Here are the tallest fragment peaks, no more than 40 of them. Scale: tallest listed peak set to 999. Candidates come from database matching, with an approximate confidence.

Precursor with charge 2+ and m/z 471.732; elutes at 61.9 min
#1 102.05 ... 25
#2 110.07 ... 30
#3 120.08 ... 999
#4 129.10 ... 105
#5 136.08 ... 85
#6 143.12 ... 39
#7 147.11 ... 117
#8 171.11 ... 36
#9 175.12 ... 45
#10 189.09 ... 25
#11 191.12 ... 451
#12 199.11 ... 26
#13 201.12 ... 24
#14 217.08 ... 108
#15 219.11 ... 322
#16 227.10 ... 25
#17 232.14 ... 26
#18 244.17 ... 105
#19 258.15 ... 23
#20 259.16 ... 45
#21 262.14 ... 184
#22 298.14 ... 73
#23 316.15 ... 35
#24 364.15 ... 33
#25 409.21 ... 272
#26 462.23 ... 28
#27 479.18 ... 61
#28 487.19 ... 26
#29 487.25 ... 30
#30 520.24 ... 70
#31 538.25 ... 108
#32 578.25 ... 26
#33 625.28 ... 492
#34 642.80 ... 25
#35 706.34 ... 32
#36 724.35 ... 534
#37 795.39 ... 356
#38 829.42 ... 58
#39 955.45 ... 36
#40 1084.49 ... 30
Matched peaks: 147.11 (y1 +K); 262.14 (y2 +D); 409.21 (y3 +F); 538.25 (y4 +E); 625.28 (y5 +S); 724.35 (y6 +V); 795.39 (y7 +A); 219.11 (b2 +FA); 129.10 (y1-H2O); 520.24 (y4-H2O); 706.34 (y6-H2O); 191.12 (a2); 143.12 (AV-CO internal); 171.11 (AV internal); 189.09 (SE-CO internal); 217.08 (SE internal); 258.15 (AVS internal); 298.14 (VSE-H2O internal); 316.15 (VSE internal); 364.15 (SEF internal); 479.18 (SEFD internal); 102.05 (immonium E); 120.08 (immonium F)
Candidates:
1. FAVSEFDK: 99%
Formula: C44H63N9O14
Calculated monoisotopic mass: 941.4494 Da
Explained intensity: 87%
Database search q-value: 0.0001
From protein: Cystatin domain-containing protein (g.30725, A0A1B6GWI6)
Residues: 481-488
Order taken from the database: none

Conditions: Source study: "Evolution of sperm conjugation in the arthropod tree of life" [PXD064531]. Conditions of this sample: organism: Cuerna striata; material: spermatostyles (pooled from several males); extract: SDS-PAGE gel slice, in-gel tryptic digest; fraction: gel slice 2. Proteins were cut into peptides with trypsin. For these measurements the instrument was Orbitrap Fusion Lumos.